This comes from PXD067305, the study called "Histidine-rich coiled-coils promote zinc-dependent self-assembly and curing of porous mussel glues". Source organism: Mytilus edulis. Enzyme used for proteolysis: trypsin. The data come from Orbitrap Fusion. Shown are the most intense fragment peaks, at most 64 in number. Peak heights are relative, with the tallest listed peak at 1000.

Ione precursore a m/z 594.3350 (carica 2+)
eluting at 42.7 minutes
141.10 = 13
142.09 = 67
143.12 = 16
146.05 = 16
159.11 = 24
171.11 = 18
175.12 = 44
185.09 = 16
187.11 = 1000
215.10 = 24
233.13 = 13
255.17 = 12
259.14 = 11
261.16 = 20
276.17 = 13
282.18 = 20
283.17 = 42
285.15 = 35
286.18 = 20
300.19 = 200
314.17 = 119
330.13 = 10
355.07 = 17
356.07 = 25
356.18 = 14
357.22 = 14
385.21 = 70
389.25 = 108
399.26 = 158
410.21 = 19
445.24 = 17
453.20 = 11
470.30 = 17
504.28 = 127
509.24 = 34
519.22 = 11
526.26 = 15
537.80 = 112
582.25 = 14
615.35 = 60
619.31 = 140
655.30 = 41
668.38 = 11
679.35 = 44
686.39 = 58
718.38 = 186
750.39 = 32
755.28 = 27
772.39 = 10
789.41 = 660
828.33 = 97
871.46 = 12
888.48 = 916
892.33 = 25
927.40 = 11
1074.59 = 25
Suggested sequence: LK(+58.01)VAVDDLTR, probability 75%
Neutral mass: 1186.655 Da
Fragment ions:
141.10 = 13 [unassigned]
142.09 = 67 [unassigned]
143.12 = 16 [int VA-28]
146.05 = 16 [unassigned]
159.11 = 24 [unassigned]
171.11 = 18 [int VA]
175.12 = 44 [y1]
185.09 = 16 [unassigned]
187.11 = 1000 [int VD-28]
215.10 = 24 [int VD]
233.13 = 13 [unassigned]
255.17 = 12 [unassigned]
259.14 = 11 [y2-17]
261.16 = 20 [unassigned]
276.17 = 13 [y2]
282.18 = 20 [b2-18]
283.17 = 42 [b2-17]
285.15 = 35 [unassigned]
286.18 = 20 [int K(+58.01)V]
300.19 = 200 [b2]
314.17 = 119 [unassigned]
330.13 = 10 [int VDD]
355.07 = 17 [unassigned]
356.07 = 25 [unassigned]
356.18 = 14 [unassigned]
357.22 = 14 [int K(+58.01)VA]
385.21 = 70 [int VAVD]
389.25 = 108 [y3]
399.26 = 158 [b3]
410.21 = 19 [unassigned]
445.24 = 17 [unassigned]
453.20 = 11 [unassigned]
470.30 = 17 [b4]
504.28 = 127 [y4]
509.24 = 34 [unassigned]
519.22 = 11 [unassigned]
526.26 = 15 [unassigned]
537.80 = 112 [y9^2]
582.25 = 14 [unassigned]
615.35 = 60 [unassigned]
619.31 = 140 [y5]
655.30 = 41 [unassigned]
668.38 = 11 [unassigned]
679.35 = 44 [unassigned]
686.39 = 58 [unassigned]
718.38 = 186 [y6]
750.39 = 32 [unassigned]
755.28 = 27 [unassigned]
772.39 = 10 [y7-17]
789.41 = 660 [y7]
828.33 = 97 [unassigned]
871.46 = 12 [y8-17]
888.48 = 916 [y8]
892.33 = 25 [unassigned]
927.40 = 11 [unassigned]
1074.59 = 25 [y9]